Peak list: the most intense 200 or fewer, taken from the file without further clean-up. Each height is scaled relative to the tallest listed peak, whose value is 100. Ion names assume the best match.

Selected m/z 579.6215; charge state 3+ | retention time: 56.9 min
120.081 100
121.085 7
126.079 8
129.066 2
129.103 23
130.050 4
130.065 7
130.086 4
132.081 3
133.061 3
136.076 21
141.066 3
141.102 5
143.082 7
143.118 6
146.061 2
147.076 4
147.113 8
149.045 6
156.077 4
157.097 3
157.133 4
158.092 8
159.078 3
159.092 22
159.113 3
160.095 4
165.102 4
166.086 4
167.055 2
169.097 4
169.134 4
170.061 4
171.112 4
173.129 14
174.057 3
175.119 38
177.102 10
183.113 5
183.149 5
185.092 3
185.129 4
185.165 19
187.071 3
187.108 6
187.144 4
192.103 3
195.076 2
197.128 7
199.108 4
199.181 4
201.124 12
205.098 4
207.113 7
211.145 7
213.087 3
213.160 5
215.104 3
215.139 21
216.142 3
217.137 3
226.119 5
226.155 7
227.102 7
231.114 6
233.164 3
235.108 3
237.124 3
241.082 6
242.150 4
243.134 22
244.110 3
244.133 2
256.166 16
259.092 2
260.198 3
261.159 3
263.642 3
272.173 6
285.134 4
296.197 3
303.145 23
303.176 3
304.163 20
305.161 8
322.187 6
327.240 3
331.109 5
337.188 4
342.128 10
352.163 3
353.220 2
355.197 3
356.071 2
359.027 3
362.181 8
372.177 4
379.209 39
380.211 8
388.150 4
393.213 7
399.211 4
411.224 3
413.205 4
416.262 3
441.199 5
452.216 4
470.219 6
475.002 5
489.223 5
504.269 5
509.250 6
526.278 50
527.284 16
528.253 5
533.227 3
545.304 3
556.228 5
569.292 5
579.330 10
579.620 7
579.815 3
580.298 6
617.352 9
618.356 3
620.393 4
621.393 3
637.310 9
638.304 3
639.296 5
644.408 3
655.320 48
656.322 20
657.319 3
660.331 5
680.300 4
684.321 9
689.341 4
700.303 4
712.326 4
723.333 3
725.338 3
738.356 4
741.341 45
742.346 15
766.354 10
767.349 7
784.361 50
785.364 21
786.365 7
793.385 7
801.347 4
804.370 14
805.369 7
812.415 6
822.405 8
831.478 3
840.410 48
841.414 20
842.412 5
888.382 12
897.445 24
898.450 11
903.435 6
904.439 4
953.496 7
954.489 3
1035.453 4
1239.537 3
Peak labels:
mz,ion
175.12,y1
322.19,y2
379.21,y3
526.28,y4
263.64,y4++
655.32,y5
784.36,y6
897.45,y7
226.16,b2
355.20,b3
569.29,b5
684.32,b6
741.34,b7
840.41,b8
953.50,b9
158.09,y1-NH3
305.16,y2-NH3
362.18,y3-NH3
509.25,y4-NH3
637.31,y5-H2O
766.35,y6-H2O
337.19,b3-H2O
169.10,b3-H2O++
452.22,b4-H2O
227.10,b4-NH3++
723.33,b7-H2O
822.41,b8-H2O
656.32,a6
812.42,a8
579.62,precursor+++
129.10,int(GV-CO)
157.10,int(GV)
177.10,int(FG-CO)
185.17,int(VL-CO)
187.11,int(DV-CO)
205.10,int(FG)
213.16,int(VL)
215.10,int(DV)
215.14,int(LE-CO)
241.08,int(EE-H2O)
243.13,int(LE)
259.09,int(EE)
342.13,int(PED)
352.16,int(FGF)
372.18,int(LEE)
441.20,int(PEDV)
556.23,int(PEDVD)
120.08,imm(F)
121.09,imm(F) M+1
216.14,int(LE-CO) M+1
380.21,y3 M+1
527.28,y4 M+1
657.32,a6 M+1
742.35,b7 M+1
785.36,y6 M+1
786.37,y6 M+2
841.41,b8 M+1
842.41,b8 M+2
898.45,y7 M+1
What it could be:
* KPEDVDGVLEEFGFR - 99%
Modified residues: none; Theoretical neutral mass: 1735.8417 Da; Precursor error: +0.5 ppm; Source protein: Peroxisomal bifunctional enzyme (Ehhadh, Q9DBM2); Location: 496-510; Taxon: Mus musculus; Peptide ends: one end was not made by the enzyme

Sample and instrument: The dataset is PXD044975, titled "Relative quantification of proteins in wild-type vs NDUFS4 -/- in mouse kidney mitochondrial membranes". The sample analysed here came from Mus musculus. Recorded for this sample: material: kidney mitochondrial membranes; genotype: wild type; health: healthy; time: age 4-5 weeks. The digest was prepared with trypsin. Run on Q Exactive HF, fragmented with HCD.